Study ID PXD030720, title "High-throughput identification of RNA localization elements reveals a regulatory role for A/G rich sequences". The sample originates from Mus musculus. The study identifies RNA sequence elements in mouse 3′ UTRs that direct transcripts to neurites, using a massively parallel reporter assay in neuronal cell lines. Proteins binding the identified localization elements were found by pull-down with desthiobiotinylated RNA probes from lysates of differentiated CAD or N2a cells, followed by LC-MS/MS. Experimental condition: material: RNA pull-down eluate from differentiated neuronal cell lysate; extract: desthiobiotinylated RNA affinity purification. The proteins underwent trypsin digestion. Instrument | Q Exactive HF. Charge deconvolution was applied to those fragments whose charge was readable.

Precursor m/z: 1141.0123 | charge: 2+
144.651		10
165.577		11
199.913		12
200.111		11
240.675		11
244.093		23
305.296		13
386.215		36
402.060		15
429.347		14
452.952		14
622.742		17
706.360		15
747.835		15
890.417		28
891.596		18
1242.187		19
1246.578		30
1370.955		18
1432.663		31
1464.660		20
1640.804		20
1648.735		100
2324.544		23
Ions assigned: 1648.74 y13 | 386.22 y3 | 1432.66 y11 | 1246.58 y10 | 890.42 y7 | 244.09 b2
Leading candidate: ENFEITDWDLQNEFNPNR - very likely, 90%
PTMs: none | Mass error: +0.7 ppm | Protein: Tuftelin-interacting protein 11 (Tfip11, Q9ERA6) | Protein positions: 23-40 | Organism: Mus musculus | Neutral mass: 2280.010 Da